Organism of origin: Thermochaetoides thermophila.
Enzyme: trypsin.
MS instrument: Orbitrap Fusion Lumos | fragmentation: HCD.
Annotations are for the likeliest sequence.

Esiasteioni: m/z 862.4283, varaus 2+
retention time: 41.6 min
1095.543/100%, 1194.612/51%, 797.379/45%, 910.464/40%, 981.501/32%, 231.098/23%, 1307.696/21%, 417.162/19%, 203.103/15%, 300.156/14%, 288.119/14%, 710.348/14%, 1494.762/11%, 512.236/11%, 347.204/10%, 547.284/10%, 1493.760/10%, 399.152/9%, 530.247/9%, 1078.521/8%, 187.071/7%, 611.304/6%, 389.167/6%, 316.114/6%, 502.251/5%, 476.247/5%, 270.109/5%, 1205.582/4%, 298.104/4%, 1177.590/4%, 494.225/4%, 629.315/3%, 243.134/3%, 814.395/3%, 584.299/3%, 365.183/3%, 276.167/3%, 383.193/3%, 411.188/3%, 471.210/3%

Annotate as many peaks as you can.
ion	m/z
y2 +TR	276.167
y3 +A	347.204
y4 +E	476.247
y5 +A	547.284
y6 +Y	710.348
y7 +S	797.379
y8 +L	910.464
y9 +A	981.501
y10 +N	1095.543
y11 +V	1194.612
y12 +L	1307.696
y14 +GE	1493.760
b2 +TE	231.098
b3 +G	288.119
b4 +E	417.162
b5 +L	530.247
b6 +V	629.315
b8 +NA	814.395
y10-NH3	1078.521
b3-H2O	270.109
b4-H2O	399.152
b5-H2O	512.236
b6-H2O	611.304
a2	203.103
a4	389.167
a5	502.251
internal EG	187.071
internal EL	243.134
internal EGE-H2O	298.104
internal GEL	300.156
internal EGE	316.114
y14+i	1494.762

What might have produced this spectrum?
1. TEGELVNALSYAEATR	0.99

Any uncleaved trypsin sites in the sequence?
There are none.

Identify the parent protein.
Mitochondrial import receptor subunit-like protein (CTHT_0062880, G0SE88, Chaetomium thermophilum), residues 578 to 593.

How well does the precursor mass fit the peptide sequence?
With a calculated m/z of 862.4285, the error comes to -0.2 ppm.